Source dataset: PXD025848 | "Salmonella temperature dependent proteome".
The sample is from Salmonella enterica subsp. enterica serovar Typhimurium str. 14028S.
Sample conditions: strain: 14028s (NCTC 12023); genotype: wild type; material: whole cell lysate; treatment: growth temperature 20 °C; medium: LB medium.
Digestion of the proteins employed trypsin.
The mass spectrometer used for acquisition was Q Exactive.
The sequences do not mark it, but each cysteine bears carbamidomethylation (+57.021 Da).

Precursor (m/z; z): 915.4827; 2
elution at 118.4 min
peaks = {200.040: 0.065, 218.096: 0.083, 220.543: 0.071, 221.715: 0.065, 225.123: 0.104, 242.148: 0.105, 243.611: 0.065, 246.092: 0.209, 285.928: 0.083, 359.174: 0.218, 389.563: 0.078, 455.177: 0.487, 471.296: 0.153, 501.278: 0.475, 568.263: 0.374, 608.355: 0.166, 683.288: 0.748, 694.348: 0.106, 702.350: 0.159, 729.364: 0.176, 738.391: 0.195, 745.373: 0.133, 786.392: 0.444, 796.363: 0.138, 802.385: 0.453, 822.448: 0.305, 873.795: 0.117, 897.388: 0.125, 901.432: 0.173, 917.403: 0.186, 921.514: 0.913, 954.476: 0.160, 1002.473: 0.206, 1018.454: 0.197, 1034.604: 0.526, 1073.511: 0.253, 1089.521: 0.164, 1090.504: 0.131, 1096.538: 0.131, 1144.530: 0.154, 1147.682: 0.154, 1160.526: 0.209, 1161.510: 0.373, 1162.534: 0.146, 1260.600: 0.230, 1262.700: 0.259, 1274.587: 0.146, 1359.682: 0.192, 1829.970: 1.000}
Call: (-17.03)-QLDDLDLIVVDHPQVK
Estimated confidence: probable
PTMs: cyclisation to pyroglutamate on the N-terminus; Elemental formula: C82H132N20O27; Error: -3.4 ppm; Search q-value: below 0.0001; Neutral mass: 1828.951 Da; Order taken from the database: Q1-L2, V10-D11, P13-K16
Peak labels: 471.296 [y4], 608.355 [y5 +H], 822.448 [y7 +VD], 921.514 [y8 +V], 1034.604 [y9 +I], 1147.682 [y10 +L], 1262.700 [y11 +D], 225.123 [b2 +(-17.03)-QL], 455.177 [b4 +DD], 568.263 [b5 +L], 683.288 [b6 +D], 1359.682 [b12], 1829.970 [parent]